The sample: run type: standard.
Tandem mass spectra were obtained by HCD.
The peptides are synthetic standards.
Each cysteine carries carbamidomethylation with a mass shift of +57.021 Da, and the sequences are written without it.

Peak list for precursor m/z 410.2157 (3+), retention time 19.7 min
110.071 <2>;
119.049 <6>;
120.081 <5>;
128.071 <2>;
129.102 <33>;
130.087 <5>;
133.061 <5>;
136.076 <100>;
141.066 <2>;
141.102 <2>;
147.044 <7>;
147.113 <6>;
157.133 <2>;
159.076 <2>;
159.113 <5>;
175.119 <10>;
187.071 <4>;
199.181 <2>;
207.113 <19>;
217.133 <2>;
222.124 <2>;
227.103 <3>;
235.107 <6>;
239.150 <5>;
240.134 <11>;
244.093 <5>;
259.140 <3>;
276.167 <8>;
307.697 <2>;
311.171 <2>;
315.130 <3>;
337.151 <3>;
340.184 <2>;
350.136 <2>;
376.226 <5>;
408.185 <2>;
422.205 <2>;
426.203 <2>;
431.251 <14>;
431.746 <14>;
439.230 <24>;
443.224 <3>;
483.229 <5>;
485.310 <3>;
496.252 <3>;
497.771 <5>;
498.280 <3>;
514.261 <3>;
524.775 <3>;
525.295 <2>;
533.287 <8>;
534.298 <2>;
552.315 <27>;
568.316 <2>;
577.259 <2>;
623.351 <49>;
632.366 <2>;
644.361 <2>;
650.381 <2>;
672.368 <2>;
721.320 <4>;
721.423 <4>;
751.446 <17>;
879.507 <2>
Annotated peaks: Imm-Y 136.076 | internal AD-CO 159.076 | y1 175.119 | internal AD 187.071 | a2 207.113 | b2 235.107 | internal DQ 244.093 | y2-NH3 259.140 | y2 276.167 | internal ADQ 315.130 | b3 350.136 | y6++ 376.226 | y3-NH3 422.205 | y7-H2O++ 431.251 | y7-NH3++ 431.746 | y3 439.230 | internal ADQK 443.224 | y8++ 497.771 | y9-NH3++ 524.775 | y9++ 533.287 | y4-H2O 534.298 | y4 552.315 | y5 623.351 | y6 751.446 | y7 879.507
Sequence: YADQKALYTR
Match confidence: very strong, 99%
Calculated monoisotopic mass: 1227.6248 Da; Matched intensity: 68%; Backbone bonds with an ion: 9 of 9; Order not shown by the fragments: none